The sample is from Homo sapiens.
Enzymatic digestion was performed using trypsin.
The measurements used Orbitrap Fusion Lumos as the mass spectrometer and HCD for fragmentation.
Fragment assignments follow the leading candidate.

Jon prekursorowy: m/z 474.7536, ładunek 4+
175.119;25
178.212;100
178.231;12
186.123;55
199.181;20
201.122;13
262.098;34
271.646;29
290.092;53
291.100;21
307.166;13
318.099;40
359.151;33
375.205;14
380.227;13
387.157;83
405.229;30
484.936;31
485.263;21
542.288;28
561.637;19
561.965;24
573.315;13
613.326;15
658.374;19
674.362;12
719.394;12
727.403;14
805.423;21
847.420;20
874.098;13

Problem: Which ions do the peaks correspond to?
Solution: 175.12: y1 | 405.23: y3 | 542.29: y4 | 271.65: y4++ | 613.33: y5 | 307.17: y5++ | 847.42: y7 | 658.37: y10++ | 484.94: y11+++ | 561.64: y13+++ | 186.12: a2

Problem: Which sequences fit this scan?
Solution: NVTEHLK(gg)LSFAHVMR
Chance of being right: 99%
Also possible: none

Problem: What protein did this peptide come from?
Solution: Zinc finger MYM-type protein 4 (ZMYM4, Q5VZL5), residues 1395 to 1409.

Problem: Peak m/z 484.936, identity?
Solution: The peak at m/z 484.936 is y11+++: the last 11 residues (HLKLSFAHVMR), charge 3+.

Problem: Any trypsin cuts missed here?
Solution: Zero.

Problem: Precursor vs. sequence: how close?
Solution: The computed m/z is 474.7532; the error is therefore +0.9 ppm.